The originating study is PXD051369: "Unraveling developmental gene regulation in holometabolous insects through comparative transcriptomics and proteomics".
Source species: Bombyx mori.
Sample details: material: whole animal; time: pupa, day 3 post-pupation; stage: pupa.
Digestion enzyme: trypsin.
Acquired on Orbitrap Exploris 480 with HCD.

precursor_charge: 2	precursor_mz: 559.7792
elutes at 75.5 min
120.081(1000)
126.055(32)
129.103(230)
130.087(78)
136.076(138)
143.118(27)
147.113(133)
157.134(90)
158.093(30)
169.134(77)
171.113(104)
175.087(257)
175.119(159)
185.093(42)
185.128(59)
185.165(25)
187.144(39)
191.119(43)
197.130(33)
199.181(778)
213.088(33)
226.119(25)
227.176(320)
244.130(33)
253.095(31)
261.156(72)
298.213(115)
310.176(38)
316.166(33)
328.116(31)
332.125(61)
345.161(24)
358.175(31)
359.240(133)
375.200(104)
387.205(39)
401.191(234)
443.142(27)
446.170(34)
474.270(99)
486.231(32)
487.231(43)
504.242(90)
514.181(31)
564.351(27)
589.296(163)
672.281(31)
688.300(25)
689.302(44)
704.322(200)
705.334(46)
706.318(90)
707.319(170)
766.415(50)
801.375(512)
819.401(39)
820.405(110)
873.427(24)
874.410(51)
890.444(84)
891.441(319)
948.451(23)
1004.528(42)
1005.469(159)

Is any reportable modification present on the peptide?
Negative.

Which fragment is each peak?
  175.119 y_1
  359.240 y_3
  474.270 y_4
  589.296 y_5
  704.322 y_6
  801.375 y_7
  401.191 y_7(2+)
  948.451 y_8
  1005.469 y_9
  171.113 b_2
  158.093 y_1-NH3
  143.118 a_2
  328.116 int PDD
  443.142 int PDDD
  514.181 int PDDDA
  120.081 F immonium

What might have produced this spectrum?
- IGFPDDDAIR (99%)

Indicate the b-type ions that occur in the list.
b2.

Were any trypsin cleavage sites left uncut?
No site was missed.